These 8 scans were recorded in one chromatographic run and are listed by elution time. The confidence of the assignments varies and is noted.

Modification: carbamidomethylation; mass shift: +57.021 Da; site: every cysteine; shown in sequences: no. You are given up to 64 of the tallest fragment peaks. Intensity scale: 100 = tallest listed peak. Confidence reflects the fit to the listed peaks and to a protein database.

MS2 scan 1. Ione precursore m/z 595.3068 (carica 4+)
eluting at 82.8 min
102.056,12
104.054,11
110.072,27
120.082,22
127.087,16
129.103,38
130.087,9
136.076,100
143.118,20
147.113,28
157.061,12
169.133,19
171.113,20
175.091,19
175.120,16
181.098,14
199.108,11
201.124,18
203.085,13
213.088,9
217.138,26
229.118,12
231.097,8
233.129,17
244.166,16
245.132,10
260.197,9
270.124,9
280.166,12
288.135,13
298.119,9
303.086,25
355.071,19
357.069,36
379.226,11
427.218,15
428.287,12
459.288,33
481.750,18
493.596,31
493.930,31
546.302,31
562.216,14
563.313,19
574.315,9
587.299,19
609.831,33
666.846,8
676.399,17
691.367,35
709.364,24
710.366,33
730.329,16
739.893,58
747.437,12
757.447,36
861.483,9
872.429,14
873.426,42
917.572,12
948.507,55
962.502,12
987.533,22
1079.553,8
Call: VAPTVETSDPYADDPVRHPALK
Match probability: 90%
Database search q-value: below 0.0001
Protein: Sulfite oxidase, mitochondrial (SUOX, P51687)
Precursor neutral mass: 2377.198 Da
Fragment matches:
102.056,12 = Imm-E
104.054,11 = n/a
110.072,27 = Imm-H
120.082,22 = n/a
127.087,16 = n/a
129.103,38 = y1-H2O
130.087,9 = y1-NH3
136.076,100 = Imm-Y
143.118,20 = a2
147.113,28 = y1
157.061,12 = n/a
169.133,19 = n/a
171.113,20 = b2
175.091,19 = n/a
175.120,16 = n/a
181.098,14 = n/a
199.108,11 = n/a
201.124,18 = n/a
203.085,13 = n/a
213.088,9 = n/a
217.138,26 = n/a
229.118,12 = n/a
231.097,8 = n/a
233.129,17 = n/a
244.166,16 = n/a
245.132,10 = n/a
260.197,9 = y2
270.124,9 = n/a
280.166,12 = n/a
288.135,13 = n/a
298.119,9 = n/a
303.086,25 = n/a
355.071,19 = n/a
357.069,36 = n/a
379.226,11 = n/a
427.218,15 = PTVE internal
428.287,12 = y4
459.288,33 = y8++
481.750,18 = n/a
493.596,31 = y13+++
493.930,31 = y13+++ isotope
546.302,31 = n/a
562.216,14 = PYADD internal
563.313,19 = n/a
574.315,9 = y10++
587.299,19 = n/a
609.831,33 = y11++
666.846,8 = n/a
676.399,17 = n/a
691.367,35 = y12++
709.364,24 = n/a
710.366,33 = n/a
730.329,16 = n/a
739.893,58 = y13++
747.437,12 = n/a
757.447,36 = n/a
861.483,9 = n/a
872.429,14 = n/a
873.426,42 = n/a
917.572,12 = y8
948.507,55 = n/a
962.502,12 = n/a
987.533,22 = n/a
1079.553,8 = n/a

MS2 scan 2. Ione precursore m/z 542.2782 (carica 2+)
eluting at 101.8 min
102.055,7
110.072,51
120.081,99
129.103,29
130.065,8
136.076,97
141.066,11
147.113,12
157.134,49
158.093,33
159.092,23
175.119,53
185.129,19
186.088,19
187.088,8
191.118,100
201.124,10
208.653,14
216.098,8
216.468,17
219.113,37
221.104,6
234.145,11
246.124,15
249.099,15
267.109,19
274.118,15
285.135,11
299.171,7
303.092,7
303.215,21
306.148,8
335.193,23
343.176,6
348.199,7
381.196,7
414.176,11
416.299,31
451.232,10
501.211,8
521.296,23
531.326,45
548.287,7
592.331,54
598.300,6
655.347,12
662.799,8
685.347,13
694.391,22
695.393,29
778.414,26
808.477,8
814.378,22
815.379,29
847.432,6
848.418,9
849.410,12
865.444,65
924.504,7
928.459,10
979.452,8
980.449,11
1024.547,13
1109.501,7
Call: AFSWASVTSK
Match probability: 99%
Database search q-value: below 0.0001
Protein: Ras GTPase-activating protein-binding protein 2 (G3BP2, Q9UN86)
Precursor neutral mass: 1082.542 Da
Fragment matches:
102.055,7 = n/a
110.072,51 = n/a
120.081,99 = Imm-F
129.103,29 = y1-H2O
130.065,8 = n/a
136.076,97 = n/a
141.066,11 = n/a
147.113,12 = y1
157.134,49 = n/a
158.093,33 = n/a
159.092,23 = Imm-W
175.119,53 = n/a
185.129,19 = n/a
186.088,19 = n/a
187.088,8 = n/a
191.118,100 = a2
201.124,10 = n/a
208.653,14 = n/a
216.098,8 = n/a
216.468,17 = n/a
219.113,37 = b2
221.104,6 = n/a
234.145,11 = y2
246.124,15 = n/a
249.099,15 = n/a
267.109,19 = n/a
274.118,15 = n/a
285.135,11 = n/a
299.171,7 = n/a
303.092,7 = n/a
303.215,21 = n/a
306.148,8 = b3
335.193,23 = y3
343.176,6 = n/a
348.199,7 = n/a
381.196,7 = y7-NH3++
414.176,11 = n/a
416.299,31 = n/a
451.232,10 = n/a
501.211,8 = n/a
521.296,23 = y5
531.326,45 = n/a
548.287,7 = n/a
592.331,54 = y6
598.300,6 = n/a
655.347,12 = n/a
662.799,8 = n/a
685.347,13 = n/a
694.391,22 = n/a
695.393,29 = n/a
778.414,26 = y7
808.477,8 = n/a
814.378,22 = n/a
815.379,29 = n/a
847.432,6 = y8-H2O
848.418,9 = y8-NH3
849.410,12 = n/a
865.444,65 = y8
924.504,7 = n/a
928.459,10 = n/a
979.452,8 = n/a
980.449,11 = n/a
1024.547,13 = n/a
1109.501,7 = n/a
Likely co-fragmented peptide: ALEHFTDLYDIKR (3+, m/z 540.95): y1 175.119, b2 185.129, y2 303.215, y3 416.299, b4 451.232, y4 531.326, b5 598.300, y5 694.391, b7 814.378

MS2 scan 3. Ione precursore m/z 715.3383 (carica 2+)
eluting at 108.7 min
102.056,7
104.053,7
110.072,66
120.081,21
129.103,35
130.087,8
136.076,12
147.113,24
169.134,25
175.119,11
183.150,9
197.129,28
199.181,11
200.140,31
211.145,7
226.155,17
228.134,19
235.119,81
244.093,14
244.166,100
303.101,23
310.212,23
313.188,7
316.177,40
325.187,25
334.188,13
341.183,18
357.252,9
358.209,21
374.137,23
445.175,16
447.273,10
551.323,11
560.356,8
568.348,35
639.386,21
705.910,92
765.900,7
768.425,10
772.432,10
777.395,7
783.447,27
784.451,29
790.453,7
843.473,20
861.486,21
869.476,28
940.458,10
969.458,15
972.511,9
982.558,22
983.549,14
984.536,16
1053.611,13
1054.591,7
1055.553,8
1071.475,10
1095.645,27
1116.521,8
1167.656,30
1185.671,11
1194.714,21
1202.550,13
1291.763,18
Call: NIMMYACINATK
Match probability: 90%
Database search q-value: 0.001
Protein: DmX-like protein 2 (DMXL2, Q8TDJ6)
Precursor neutral mass: 1428.662 Da
Fragment matches:
102.056,7 = n/a
104.053,7 = Imm-M
110.072,66 = n/a
120.081,21 = n/a
129.103,35 = y1-H2O
130.087,8 = y1-NH3
136.076,12 = Imm-Y
147.113,24 = y1
169.134,25 = n/a
175.119,11 = n/a
183.150,9 = n/a
197.129,28 = n/a
199.181,11 = n/a
200.140,31 = a2
211.145,7 = n/a
226.155,17 = n/a
228.134,19 = b2
235.119,81 = n/a
244.093,14 = n/a
244.166,100 = n/a
303.101,23 = n/a
310.212,23 = n/a
313.188,7 = n/a
316.177,40 = n/a
325.187,25 = n/a
334.188,13 = n/a
341.183,18 = n/a
357.252,9 = n/a
358.209,21 = n/a
374.137,23 = n/a
445.175,16 = n/a
447.273,10 = n/a
551.323,11 = n/a
560.356,8 = n/a
568.348,35 = n/a
639.386,21 = n/a
705.910,92 = n/a
765.900,7 = n/a
768.425,10 = n/a
772.432,10 = n/a
777.395,7 = y7
783.447,27 = n/a
784.451,29 = n/a
790.453,7 = n/a
843.473,20 = n/a
861.486,21 = n/a
869.476,28 = n/a
940.458,10 = y8
969.458,15 = n/a
972.511,9 = n/a
982.558,22 = n/a
983.549,14 = n/a
984.536,16 = n/a
1053.611,13 = n/a
1054.591,7 = n/a
1055.553,8 = n/a
1071.475,10 = n/a
1095.645,27 = n/a
1116.521,8 = n/a
1167.656,30 = n/a
1185.671,11 = n/a
1194.714,21 = n/a
1202.550,13 = y10
1291.763,18 = n/a

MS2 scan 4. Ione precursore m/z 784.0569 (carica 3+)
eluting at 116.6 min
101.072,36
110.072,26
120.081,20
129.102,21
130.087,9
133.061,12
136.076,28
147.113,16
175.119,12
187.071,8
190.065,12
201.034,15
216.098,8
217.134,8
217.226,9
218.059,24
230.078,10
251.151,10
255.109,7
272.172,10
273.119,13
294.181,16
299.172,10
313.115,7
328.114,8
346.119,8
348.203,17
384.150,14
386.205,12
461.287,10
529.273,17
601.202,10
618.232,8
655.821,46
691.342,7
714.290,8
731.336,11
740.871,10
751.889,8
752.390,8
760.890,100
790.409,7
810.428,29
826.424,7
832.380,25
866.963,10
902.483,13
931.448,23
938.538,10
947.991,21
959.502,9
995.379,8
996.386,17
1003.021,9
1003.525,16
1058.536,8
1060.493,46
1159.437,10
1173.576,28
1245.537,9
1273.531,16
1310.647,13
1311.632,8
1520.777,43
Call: GCQSNALVPIHIEVTSDEQPR
Match probability: 99%
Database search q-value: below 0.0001
Protein: Sorbin and SH3 domain-containing protein 2 (SORBS2, O94875)
Precursor neutral mass: 2349.149 Da
Fragment matches:
101.072,36 = Imm-Q
110.072,26 = Imm-H
120.081,20 = n/a
129.102,21 = n/a
130.087,9 = n/a
133.061,12 = n/a
136.076,28 = n/a
147.113,16 = n/a
175.119,12 = y1
187.071,8 = n/a
190.065,12 = a2
201.034,15 = n/a
216.098,8 = QS internal
217.134,8 = n/a
217.226,9 = n/a
218.059,24 = b2
230.078,10 = n/a
251.151,10 = IH internal
255.109,7 = SNA-H2O internal
272.172,10 = y2
273.119,13 = SNA internal
294.181,16 = n/a
299.172,10 = NAL internal
313.115,7 = n/a
328.114,8 = n/a
346.119,8 = b3
348.203,17 = PIH internal
384.150,14 = n/a
386.205,12 = SNAL internal
461.287,10 = PIHI internal
529.273,17 = y4
601.202,10 = b6-NH3
618.232,8 = b6
655.821,46 = y11++
691.342,7 = n/a
714.290,8 = b7-NH3
731.336,11 = y6
740.871,10 = n/a
751.889,8 = y13-H2O++
752.390,8 = y13-H2O++ isotope
760.890,100 = y13++
790.409,7 = n/a
810.428,29 = n/a
826.424,7 = n/a
832.380,25 = y7
866.963,10 = y15++
902.483,13 = y16++
931.448,23 = y8
938.538,10 = n/a
947.991,21 = n/a
959.502,9 = y17++
995.379,8 = n/a
996.386,17 = n/a
1003.021,9 = y18++
1003.525,16 = y18++ isotope
1058.536,8 = y19-NH3++
1060.493,46 = y9
1159.437,10 = n/a
1173.576,28 = y10
1245.537,9 = n/a
1273.531,16 = n/a
1310.647,13 = n/a
1311.632,8 = n/a
1520.777,43 = y13

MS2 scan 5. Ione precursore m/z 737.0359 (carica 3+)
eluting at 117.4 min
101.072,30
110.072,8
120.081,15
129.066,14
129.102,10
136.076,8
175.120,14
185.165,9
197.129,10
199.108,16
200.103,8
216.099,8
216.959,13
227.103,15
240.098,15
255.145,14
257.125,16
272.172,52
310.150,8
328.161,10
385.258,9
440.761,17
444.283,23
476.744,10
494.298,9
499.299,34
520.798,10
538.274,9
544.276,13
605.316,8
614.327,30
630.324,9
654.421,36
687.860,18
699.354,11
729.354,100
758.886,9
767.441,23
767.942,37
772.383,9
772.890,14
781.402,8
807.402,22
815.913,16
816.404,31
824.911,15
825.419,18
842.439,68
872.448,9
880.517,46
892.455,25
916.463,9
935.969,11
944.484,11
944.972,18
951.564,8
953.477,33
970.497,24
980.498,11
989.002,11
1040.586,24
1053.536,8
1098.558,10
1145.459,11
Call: GSSEESLGEDPGLAPEPLPTVK
Match probability: 60%
Precursor neutral mass: 2208.086 Da
Fragment matches:
101.072,30 = n/a
110.072,8 = n/a
120.081,15 = n/a
129.066,14 = n/a
129.102,10 = y1-H2O
136.076,8 = n/a
175.120,14 = n/a
185.165,9 = n/a
197.129,10 = n/a
199.108,16 = n/a
200.103,8 = n/a
216.099,8 = n/a
216.959,13 = n/a
227.103,15 = n/a
240.098,15 = n/a
255.145,14 = n/a
257.125,16 = n/a
272.172,52 = n/a
310.150,8 = n/a
328.161,10 = n/a
385.258,9 = n/a
440.761,17 = y8++
444.283,23 = y4
476.744,10 = n/a
494.298,9 = n/a
499.299,34 = n/a
520.798,10 = n/a
538.274,9 = n/a
544.276,13 = n/a
605.316,8 = n/a
614.327,30 = n/a
630.324,9 = n/a
654.421,36 = y6
687.860,18 = n/a
699.354,11 = n/a
729.354,100 = n/a
758.886,9 = n/a
767.441,23 = n/a
767.942,37 = n/a
772.383,9 = n/a
772.890,14 = n/a
781.402,8 = n/a
807.402,22 = n/a
815.913,16 = n/a
816.404,31 = n/a
824.911,15 = n/a
825.419,18 = n/a
842.439,68 = n/a
872.448,9 = n/a
880.517,46 = y8
892.455,25 = n/a
916.463,9 = n/a
935.969,11 = n/a
944.484,11 = n/a
944.972,18 = n/a
951.564,8 = n/a
953.477,33 = n/a
970.497,24 = n/a
980.498,11 = y19-H2O++
989.002,11 = n/a
1040.586,24 = n/a
1053.536,8 = n/a
1098.558,10 = n/a
1145.459,11 = b12

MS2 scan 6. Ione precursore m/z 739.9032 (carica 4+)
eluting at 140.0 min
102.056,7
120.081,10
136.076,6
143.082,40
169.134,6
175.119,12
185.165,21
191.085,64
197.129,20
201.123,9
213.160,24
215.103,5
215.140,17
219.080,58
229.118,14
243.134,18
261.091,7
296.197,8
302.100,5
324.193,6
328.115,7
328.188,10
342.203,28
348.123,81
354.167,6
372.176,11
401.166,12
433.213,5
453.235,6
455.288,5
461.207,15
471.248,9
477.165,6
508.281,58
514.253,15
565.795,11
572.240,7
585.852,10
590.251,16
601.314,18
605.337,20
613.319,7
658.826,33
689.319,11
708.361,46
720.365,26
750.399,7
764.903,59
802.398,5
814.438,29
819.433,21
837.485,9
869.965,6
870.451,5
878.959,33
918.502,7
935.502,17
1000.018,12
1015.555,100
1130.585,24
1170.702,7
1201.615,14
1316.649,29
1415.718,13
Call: LTVPDDIAANCIYLNIPNKGHVLLHR
Match probability: 60%
Precursor neutral mass: 2955.584 Da
Fragment matches:
102.056,7 = n/a
120.081,10 = n/a
136.076,6 = Imm-Y
143.082,40 = n/a
169.134,6 = n/a
175.119,12 = y1
185.165,21 = n/a
191.085,64 = n/a
197.129,20 = b2-H2O
201.123,9 = n/a
213.160,24 = n/a
215.103,5 = n/a
215.140,17 = b2
219.080,58 = n/a
229.118,14 = n/a
243.134,18 = n/a
261.091,7 = n/a
296.197,8 = b3-H2O
302.100,5 = n/a
324.193,6 = n/a
328.115,7 = n/a
328.188,10 = n/a
342.203,28 = n/a
348.123,81 = n/a
354.167,6 = n/a
372.176,11 = n/a
401.166,12 = n/a
433.213,5 = n/a
453.235,6 = n/a
455.288,5 = n/a
461.207,15 = n/a
471.248,9 = n/a
477.165,6 = n/a
508.281,58 = b5-H2O
514.253,15 = n/a
565.795,11 = n/a
572.240,7 = n/a
585.852,10 = y10++
590.251,16 = n/a
601.314,18 = n/a
605.337,20 = n/a
613.319,7 = n/a
658.826,33 = n/a
689.319,11 = n/a
708.361,46 = n/a
720.365,26 = n/a
750.399,7 = n/a
764.903,59 = n/a
802.398,5 = n/a
814.438,29 = n/a
819.433,21 = n/a
837.485,9 = y14++
869.965,6 = n/a
870.451,5 = n/a
878.959,33 = n/a
918.502,7 = n/a
935.502,17 = n/a
1000.018,12 = n/a
1015.555,100 = n/a
1130.585,24 = n/a
1170.702,7 = n/a
1201.615,14 = b22-NH3++
1316.649,29 = n/a
1415.718,13 = n/a
Likely co-fragmented peptide: SMEIEVLVDADPVVDSSQKR (3+, m/z 739.71): b2 219.080, b3 348.123, b4 461.207, b5 590.251, y5 605.337, b6 689.319, y6 720.365, b7 802.398, y7 819.433, y8 918.502, y9 1015.555, y10 1130.585, y12 1316.649, y13 1415.718

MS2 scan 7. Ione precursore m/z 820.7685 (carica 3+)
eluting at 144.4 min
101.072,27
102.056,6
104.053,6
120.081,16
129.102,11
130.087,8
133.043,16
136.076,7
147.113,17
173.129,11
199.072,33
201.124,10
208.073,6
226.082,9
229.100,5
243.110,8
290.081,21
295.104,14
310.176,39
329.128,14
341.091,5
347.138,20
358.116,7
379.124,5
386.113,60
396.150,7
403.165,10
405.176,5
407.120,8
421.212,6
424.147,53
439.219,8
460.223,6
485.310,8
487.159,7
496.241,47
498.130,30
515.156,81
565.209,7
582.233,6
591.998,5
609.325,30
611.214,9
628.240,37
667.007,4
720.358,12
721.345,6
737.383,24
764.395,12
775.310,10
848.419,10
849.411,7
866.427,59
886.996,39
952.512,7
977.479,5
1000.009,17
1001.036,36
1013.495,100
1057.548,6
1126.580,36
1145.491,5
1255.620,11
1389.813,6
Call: MSQLPMPGGTAPSPLRPWAPQIK
Match probability: 90%
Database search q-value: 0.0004
Protein: Synapsin-3 (SYN3, O14994)
Precursor neutral mass: 2459.284 Da
Fragment matches:
101.072,27 = Imm-Q
102.056,6 = n/a
104.053,6 = Imm-M
120.081,16 = n/a
129.102,11 = y1-H2O
130.087,8 = y1-NH3
133.043,16 = n/a
136.076,7 = n/a
147.113,17 = y1
173.129,11 = n/a
199.072,33 = n/a
201.124,10 = n/a
208.073,6 = n/a
226.082,9 = n/a
229.100,5 = n/a
243.110,8 = n/a
290.081,21 = n/a
295.104,14 = n/a
310.176,39 = n/a
329.128,14 = b3-H2O
341.091,5 = n/a
347.138,20 = b3
358.116,7 = n/a
379.124,5 = n/a
386.113,60 = n/a
396.150,7 = n/a
403.165,10 = n/a
405.176,5 = n/a
407.120,8 = n/a
421.212,6 = n/a
424.147,53 = n/a
439.219,8 = n/a
460.223,6 = b4
485.310,8 = y4
487.159,7 = n/a
496.241,47 = n/a
498.130,30 = n/a
515.156,81 = n/a
565.209,7 = n/a
582.233,6 = n/a
591.998,5 = n/a
609.325,30 = n/a
611.214,9 = n/a
628.240,37 = n/a
667.007,4 = n/a
720.358,12 = n/a
721.345,6 = n/a
737.383,24 = n/a
764.395,12 = n/a
775.310,10 = n/a
848.419,10 = n/a
849.411,7 = n/a
866.427,59 = n/a
886.996,39 = y17++
952.512,7 = y18++
977.479,5 = n/a
1000.009,17 = n/a
1001.036,36 = y19++
1013.495,100 = n/a
1057.548,6 = n/a
1126.580,36 = n/a
1145.491,5 = n/a
1255.620,11 = n/a
1389.813,6 = y12

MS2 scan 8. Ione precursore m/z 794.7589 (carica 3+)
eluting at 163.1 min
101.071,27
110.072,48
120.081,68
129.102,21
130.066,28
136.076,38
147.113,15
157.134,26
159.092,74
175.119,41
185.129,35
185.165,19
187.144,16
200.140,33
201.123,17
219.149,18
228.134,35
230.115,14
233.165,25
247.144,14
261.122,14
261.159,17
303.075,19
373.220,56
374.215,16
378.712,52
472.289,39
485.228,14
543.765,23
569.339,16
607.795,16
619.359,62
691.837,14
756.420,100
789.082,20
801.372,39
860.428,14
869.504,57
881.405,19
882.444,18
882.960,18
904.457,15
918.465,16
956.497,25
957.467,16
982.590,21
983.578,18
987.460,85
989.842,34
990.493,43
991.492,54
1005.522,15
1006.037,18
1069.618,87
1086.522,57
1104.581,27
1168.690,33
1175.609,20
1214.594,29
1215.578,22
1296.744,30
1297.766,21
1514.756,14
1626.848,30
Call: LREDEGTWVQVSLLHFVPTR
Match probability: 99%
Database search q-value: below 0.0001
Protein: Myelin-associated glycoprotein (MAG, P20916)
Precursor neutral mass: 2381.255 Da
Fragment matches:
101.071,27 = Imm-Q
110.072,48 = Imm-H
120.081,68 = Imm-F
129.102,21 = n/a
130.066,28 = n/a
136.076,38 = n/a
147.113,15 = n/a
157.134,26 = n/a
159.092,74 = Imm-W
175.119,41 = y1
185.129,35 = n/a
185.165,19 = n/a
187.144,16 = n/a
200.140,33 = n/a
201.123,17 = SL internal
219.149,18 = FV-CO internal
228.134,35 = y4-NH3++
230.115,14 = n/a
233.165,25 = n/a
247.144,14 = FV internal
261.122,14 = n/a
261.159,17 = n/a
303.075,19 = n/a
373.220,56 = y3
374.215,16 = n/a
378.712,52 = y6++
472.289,39 = y4
485.228,14 = b8-H2O++
543.765,23 = b9++
569.339,16 = n/a
607.795,16 = b10++
619.359,62 = y5
691.837,14 = b12-H2O++
756.420,100 = y6
789.082,20 = precursor-NH3+++
801.372,39 = b7
860.428,14 = n/a
869.504,57 = y7
881.405,19 = n/a
882.444,18 = n/a
882.960,18 = n/a
904.457,15 = n/a
918.465,16 = n/a
956.497,25 = n/a
957.467,16 = n/a
982.590,21 = y8
983.578,18 = n/a
987.460,85 = b8
989.842,34 = n/a
990.493,43 = n/a
991.492,54 = n/a
1005.522,15 = b17++
1006.037,18 = n/a
1069.618,87 = y9
1086.522,57 = b9
1104.581,27 = b19++
1168.690,33 = y10
1175.609,20 = n/a
1214.594,29 = b10
1215.578,22 = n/a
1296.744,30 = y11
1297.766,21 = n/a
1514.756,14 = n/a
1626.848,30 = b14

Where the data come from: The sample comes from Homo sapiens. Non-targeted proteomics of post-mortem brain tissue from Parkinson's disease patients with a GBA1 mutation, idiopathic Parkinson's disease patients and matched controls. The study asks how protein levels and pathways differ between these groups across five brain regions. Sample details: material: brain tissue; clinical group: idiopathic Parkinson's disease. Peptides were produced with trypsin as the protease. MS instrument: Q Exactive HF | fragmentation: HCD.